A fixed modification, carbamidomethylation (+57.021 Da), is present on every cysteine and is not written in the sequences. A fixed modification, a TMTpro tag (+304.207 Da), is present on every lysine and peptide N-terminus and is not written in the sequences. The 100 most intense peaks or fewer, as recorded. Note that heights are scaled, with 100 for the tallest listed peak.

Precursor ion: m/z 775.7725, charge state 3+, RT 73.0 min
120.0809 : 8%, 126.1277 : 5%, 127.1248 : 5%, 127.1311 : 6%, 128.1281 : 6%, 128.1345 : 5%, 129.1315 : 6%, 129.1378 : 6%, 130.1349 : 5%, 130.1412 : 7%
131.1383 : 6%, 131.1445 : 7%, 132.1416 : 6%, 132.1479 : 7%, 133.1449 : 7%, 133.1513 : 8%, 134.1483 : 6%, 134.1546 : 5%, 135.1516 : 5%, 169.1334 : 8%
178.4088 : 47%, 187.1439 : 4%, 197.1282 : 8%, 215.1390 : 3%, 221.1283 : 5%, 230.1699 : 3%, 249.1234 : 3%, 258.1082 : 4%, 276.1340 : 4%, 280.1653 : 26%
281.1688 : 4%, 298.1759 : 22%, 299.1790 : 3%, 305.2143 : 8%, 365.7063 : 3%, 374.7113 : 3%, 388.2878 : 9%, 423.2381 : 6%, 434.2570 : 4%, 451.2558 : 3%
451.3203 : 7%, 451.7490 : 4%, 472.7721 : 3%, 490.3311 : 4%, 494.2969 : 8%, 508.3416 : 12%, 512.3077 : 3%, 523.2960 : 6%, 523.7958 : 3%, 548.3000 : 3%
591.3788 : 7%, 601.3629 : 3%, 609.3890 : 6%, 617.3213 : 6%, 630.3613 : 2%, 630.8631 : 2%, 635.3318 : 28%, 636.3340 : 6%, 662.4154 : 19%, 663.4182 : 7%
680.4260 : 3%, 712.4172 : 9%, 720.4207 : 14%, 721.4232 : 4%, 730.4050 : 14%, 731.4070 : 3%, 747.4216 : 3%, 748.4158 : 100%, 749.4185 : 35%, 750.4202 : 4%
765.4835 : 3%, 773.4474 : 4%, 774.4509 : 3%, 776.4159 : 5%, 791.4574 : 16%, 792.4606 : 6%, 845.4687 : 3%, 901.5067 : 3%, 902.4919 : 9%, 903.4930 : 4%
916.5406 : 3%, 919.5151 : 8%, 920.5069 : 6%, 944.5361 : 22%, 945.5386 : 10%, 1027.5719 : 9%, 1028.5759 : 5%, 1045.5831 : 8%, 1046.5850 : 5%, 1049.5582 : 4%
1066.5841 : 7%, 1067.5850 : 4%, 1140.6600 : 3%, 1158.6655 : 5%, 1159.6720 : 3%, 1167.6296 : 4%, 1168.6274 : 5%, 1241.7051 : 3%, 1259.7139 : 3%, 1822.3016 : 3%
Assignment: unidentified
Observed mass: 2324.296 Da

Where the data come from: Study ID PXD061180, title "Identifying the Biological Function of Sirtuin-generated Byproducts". Organism: Homo sapiens. Experimental condition: strain: HCT116; material: cell lysate; extract: soluble fraction after 48-58 °C heat gradient; multiplexed treatments: water control, O-acetyl-ADP-ribose, ADP-ribose, nicotinamide, NAD, AMP (1 mM each). Proteolytic enzyme: trypsin. The measurements used Orbitrap Fusion Lumos as the mass spectrometer and HCD for fragmentation.